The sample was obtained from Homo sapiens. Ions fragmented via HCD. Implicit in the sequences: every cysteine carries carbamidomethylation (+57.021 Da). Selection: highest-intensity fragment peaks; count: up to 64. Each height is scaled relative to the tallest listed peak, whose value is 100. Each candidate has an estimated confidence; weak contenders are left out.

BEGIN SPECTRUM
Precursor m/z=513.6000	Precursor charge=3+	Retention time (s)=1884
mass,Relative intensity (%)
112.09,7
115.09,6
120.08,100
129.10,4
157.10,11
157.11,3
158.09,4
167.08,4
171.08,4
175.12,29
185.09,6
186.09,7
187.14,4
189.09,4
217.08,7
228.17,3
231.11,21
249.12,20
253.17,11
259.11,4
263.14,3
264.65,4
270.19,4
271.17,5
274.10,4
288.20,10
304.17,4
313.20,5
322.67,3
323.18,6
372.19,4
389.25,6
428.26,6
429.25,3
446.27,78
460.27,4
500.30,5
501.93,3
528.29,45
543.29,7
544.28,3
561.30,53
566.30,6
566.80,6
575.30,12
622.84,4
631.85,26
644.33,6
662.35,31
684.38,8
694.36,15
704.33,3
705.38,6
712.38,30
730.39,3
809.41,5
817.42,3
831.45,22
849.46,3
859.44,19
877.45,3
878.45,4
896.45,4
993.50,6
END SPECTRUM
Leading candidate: EFLRPSFTDGTIR
ID confidence: 90%
Competing matches: -
Modifications: none; Mass error: -7.0 ppm; Taxon: Homo sapiens; Measured neutral mass: 1537.778 Da; Order not fixed by the main ion series: none
Ions assigned: 112.09 (imm(R-NH3)) | 120.08 (imm(F)) | 157.10 (internal PS-CO) | 157.11 (y_1-H2O) | 158.09 (y_1-NH3) | 167.08 (internal PS-H2O) | 175.12 (y_1) | 185.09 (internal PS) | 189.09 (internal TD-CO) | 217.08 (internal TD) | 249.12 (a_2) | 259.11 (b_2-H2O) | 264.65 (b_4-H2O^2+) | 270.19 (y_2-H2O) | 271.17 (y_2-NH3) | 274.10 (internal TDG) | 288.20 (y_2) | 322.67 (y_6-H2O^2+) | 372.19 (b_3-H2O) | 389.25 (y_3) | 428.26 (y_4-H2O) | 429.25 (y_4-NH3) | 446.27 (y_4) | 528.29 (b_4-H2O) | 543.29 (y_5-H2O) | 544.28 (y_5-NH3) | 561.30 (y_5) | 566.30 (y_10-H2O^2+) | 566.80 (y_10-H2O^2+ 13C) | 575.30 (y_10^2+) | 622.84 (y_11-H2O^2+) | 631.85 (y_11^2+) | 644.33 (y_6-H2O) | 662.35 (y_6) | 705.38 (y_12^2+) | 712.38 (b_6-H2O) | 730.39 (b_6) | 809.41 (y_7) | 849.46 (a_7) | 859.44 (b_7-H2O) | 877.45 (b_7) | 896.45 (y_8) | 993.50 (y_9)